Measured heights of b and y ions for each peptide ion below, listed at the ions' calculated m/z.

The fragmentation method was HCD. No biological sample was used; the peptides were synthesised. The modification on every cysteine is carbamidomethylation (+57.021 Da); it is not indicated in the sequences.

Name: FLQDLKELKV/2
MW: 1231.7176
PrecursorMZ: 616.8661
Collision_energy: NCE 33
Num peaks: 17
118.086 140 y1
246.181 210 y2
261.160 250 b2
359.265 70 y3
389.218 50 b3
486.790 70 y8++
488.308 70 y4
504.245 70 b4
543.332 140 y9++
616.403 140 y5
617.329 999 b5
729.487 140 y6
844.514 240 y7
874.467 160 b7
972.572 350 y8
987.551 120 b8
1085.656 40 y9

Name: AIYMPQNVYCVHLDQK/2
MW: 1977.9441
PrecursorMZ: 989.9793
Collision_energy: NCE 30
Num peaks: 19
147.113 20 y1
185.128 210 b2
275.171 120 y2
348.192 849 b3
390.198 80 y3
479.232 30 b4
503.282 40 y4
640.341 200 y5
739.410 40 y6
750.867 999 y12++
816.387 200 y13++
897.919 80 y14++
899.440 140 y7
917.455 20 b8
1062.504 360 y8
1161.572 120 y9
1275.615 190 y10
1500.726 729 y12
1631.767 30 y13

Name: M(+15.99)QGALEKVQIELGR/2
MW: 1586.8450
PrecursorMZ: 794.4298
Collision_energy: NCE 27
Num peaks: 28
175.119 270 y1
232.140 250 y2
276.101 539 b2
333.123 360 b3
345.224 529 y3
404.160 789 b4
474.267 669 y4
517.244 340 b5
587.351 350 y5
628.372 100 y11++
646.286 400 b6
656.883 859 y12++
678.863 80 b12++
715.410 989 y6
720.912 190 y13++
774.381 140 b7
814.478 999 y7
873.450 400 b8
942.573 959 y8
1001.508 150 b9
1071.616 979 y9
1114.593 200 b10
1184.700 789 y10
1243.635 200 b11
1255.737 250 y11
1312.758 859 y12
1413.741 80 b13
1440.817 80 y13

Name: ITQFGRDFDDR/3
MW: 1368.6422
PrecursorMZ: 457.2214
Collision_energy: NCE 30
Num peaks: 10
175.119 190 y1
215.139 90 b2
290.146 599 y2
405.173 30 y3
440.699 70 y7++
514.233 250 y8++
552.241 40 y4
578.263 529 y9++
628.786 999 y10++
667.268 20 y5